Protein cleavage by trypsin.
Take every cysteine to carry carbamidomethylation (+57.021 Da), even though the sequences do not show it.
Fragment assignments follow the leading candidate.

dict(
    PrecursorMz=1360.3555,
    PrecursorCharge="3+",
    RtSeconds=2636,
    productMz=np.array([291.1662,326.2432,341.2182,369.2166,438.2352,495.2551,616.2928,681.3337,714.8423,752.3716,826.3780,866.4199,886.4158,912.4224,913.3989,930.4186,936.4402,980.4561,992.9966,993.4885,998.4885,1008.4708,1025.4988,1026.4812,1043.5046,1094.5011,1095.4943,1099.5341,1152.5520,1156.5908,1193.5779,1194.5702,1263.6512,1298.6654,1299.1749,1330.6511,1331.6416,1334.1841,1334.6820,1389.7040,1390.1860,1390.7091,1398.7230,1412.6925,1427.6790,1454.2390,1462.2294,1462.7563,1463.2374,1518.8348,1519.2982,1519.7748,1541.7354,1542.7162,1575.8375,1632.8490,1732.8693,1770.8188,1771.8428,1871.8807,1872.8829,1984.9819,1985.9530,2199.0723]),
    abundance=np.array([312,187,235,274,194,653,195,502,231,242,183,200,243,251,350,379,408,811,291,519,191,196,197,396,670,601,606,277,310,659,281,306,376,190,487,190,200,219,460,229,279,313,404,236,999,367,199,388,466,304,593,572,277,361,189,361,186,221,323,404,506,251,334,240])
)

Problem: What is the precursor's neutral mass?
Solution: 4078.045 Da, the result of (m/z minus 1.00728) times 3.

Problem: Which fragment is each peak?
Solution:
- 291.1662: y3 +SGK
- 438.2352: y4 +F
- 495.2551: y5 +G
- 681.3337: y6 +W
- 752.3716: y7 +A
- 866.4199: y9 +GG
- 980.4561: y11 +GG
- 1094.5011: y12 +N
- 1193.5779: y13 +V
- 1427.6790: y15 +PH
- 1541.7354: y16 +N
- 1770.8188: y18 +TQ
- 1871.8807: y19 +T
- 936.4402: y19²⁺
- 1984.9819: y20 +L
- 992.9966: y20²⁺
- 1099.5341: y22²⁺ +NV
- 1298.6654: y26²⁺
- 1334.1841: y27²⁺ +A
- 1462.2294: y29²⁺ +QQ
- 616.2928: b6
- 930.4186: b9 +AEN
- 1043.5046: b10 +L
- 1156.5908: b11 +L
- 1412.6925: b13 +QQ
- 826.3780: y17-H2O²⁺
- 1389.7040: y28-NH3²⁺
- 369.2166: b4-H2O
- 913.3989: b9-NH3
- 1025.4988: b10-H2O
- 1026.4812: b10-NH3
- 341.2182: internal NLL
- 1299.1749: y26²⁺ M+1
- 1334.6820: y27²⁺ M+1
- 1872.8829: y19 M+1

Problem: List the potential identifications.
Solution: ISSVNDAENLLQQAATIINVLTTQNPHVNGGGGAWGFSGK (99%)

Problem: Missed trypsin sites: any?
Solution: There are none.